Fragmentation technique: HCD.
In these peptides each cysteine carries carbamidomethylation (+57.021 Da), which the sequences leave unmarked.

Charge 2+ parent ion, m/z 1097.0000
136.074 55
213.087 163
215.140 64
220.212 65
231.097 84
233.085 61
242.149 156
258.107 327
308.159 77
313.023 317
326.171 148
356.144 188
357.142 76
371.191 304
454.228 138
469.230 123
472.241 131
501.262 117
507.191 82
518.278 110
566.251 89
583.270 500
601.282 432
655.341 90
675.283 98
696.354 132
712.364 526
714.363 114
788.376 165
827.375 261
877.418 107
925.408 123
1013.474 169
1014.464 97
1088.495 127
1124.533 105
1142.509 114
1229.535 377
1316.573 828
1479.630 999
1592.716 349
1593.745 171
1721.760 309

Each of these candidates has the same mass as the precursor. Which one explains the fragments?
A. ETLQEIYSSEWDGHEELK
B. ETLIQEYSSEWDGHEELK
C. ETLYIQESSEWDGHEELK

A = ETLQEIYSSEWDGHEELK. Series b and y, matched ions: 17 for A, 13 for B and 11 for C.

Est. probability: 99%
Ions assigned:
- Imm-Y, 136.074
- b2-H2O, 213.087
- internal TL, 215.140
- b2, 231.097
- internal LQ, 242.149
- internal QE, 258.107
- b3-H2O, 326.171
- internal LQE, 371.191
- b4-H2O, 454.228
- b4, 472.241
- y4-NH3, 501.262
- y4, 518.278
- b5-H2O, 583.270
- b5, 601.282
- y5, 655.341
- b6-H2O, 696.354
- y6, 712.364
- b6, 714.363
- y7, 827.375
- b7, 877.418
- y15++, 925.408
- y8, 1013.474
- prec-NH3++, 1088.495
- y9, 1142.509
- y10, 1229.535
- y11, 1316.573
- y12, 1479.630
- y13, 1592.716
- y14, 1721.760